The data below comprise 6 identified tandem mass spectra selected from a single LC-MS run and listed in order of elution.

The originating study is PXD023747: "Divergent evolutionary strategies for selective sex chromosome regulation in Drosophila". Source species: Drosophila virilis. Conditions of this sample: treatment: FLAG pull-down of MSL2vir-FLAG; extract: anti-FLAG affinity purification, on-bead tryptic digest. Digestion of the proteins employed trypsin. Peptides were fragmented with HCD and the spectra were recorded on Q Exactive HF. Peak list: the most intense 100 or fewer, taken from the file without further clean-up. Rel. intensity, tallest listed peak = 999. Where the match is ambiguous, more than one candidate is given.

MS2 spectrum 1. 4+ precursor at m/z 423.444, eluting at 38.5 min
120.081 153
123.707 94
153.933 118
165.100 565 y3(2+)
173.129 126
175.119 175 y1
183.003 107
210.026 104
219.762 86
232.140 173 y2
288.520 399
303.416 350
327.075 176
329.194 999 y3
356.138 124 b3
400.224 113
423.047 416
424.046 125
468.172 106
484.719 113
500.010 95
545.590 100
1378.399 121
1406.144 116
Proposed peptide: MSHIC[+57.0215]RC[+57.0215]GTTSAPGR
Estimated confidence: high, 90%

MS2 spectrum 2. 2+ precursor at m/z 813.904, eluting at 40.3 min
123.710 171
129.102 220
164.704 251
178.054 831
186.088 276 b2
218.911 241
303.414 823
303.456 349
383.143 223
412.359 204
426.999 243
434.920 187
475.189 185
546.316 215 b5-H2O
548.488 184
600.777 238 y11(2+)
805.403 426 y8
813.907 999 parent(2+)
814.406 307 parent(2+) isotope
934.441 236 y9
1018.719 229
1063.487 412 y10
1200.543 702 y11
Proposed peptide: ANIKHEEGTGGMQVR
Estimated confidence: high, 90%

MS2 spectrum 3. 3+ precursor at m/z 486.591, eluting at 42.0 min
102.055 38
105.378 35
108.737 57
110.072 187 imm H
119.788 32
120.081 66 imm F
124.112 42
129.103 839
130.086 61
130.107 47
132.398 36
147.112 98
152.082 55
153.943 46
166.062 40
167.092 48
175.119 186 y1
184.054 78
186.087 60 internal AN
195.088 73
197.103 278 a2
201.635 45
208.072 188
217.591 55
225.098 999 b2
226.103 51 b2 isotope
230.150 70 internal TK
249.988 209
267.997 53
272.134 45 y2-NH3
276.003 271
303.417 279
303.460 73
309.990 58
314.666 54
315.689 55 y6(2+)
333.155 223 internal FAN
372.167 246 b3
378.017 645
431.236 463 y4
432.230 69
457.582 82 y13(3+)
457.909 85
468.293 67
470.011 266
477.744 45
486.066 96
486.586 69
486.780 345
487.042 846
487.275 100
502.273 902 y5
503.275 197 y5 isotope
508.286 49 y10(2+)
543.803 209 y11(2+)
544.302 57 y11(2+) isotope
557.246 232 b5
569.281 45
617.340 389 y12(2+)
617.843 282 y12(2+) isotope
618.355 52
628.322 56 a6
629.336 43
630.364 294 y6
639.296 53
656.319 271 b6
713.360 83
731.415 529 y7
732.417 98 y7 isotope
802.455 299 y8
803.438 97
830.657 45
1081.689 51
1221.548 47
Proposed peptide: SHFANVATKAAANR
Estimated confidence: very high, 99%

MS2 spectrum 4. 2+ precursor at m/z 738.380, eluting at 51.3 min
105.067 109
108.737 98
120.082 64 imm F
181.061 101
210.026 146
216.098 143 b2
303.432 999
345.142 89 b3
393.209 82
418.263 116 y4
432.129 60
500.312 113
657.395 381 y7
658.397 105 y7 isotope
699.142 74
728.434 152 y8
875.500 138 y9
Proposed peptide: SQEQQFAPAATIGK
Estimated confidence: high, 90%

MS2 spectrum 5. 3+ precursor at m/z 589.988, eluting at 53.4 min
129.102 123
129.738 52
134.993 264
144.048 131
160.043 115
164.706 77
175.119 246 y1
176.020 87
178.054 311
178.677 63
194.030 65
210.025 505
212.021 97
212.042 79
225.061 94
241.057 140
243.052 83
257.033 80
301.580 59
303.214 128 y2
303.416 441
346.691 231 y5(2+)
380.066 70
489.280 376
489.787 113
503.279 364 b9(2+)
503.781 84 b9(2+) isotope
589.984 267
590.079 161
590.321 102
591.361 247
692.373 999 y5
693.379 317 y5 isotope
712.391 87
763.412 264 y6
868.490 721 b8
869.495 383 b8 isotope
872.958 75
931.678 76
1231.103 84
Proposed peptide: DLVREVVGHAPYEKR
Estimated confidence: high, 90%

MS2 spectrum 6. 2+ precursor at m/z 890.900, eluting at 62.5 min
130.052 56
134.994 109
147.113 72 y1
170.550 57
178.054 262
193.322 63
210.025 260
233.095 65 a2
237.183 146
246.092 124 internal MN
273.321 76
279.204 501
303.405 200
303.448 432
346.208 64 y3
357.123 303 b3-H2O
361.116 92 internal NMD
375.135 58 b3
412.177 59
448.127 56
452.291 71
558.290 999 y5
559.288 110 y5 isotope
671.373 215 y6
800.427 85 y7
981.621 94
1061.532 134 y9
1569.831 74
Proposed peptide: EMNMDVNFEIPDAQK
Estimated confidence: very high, 99%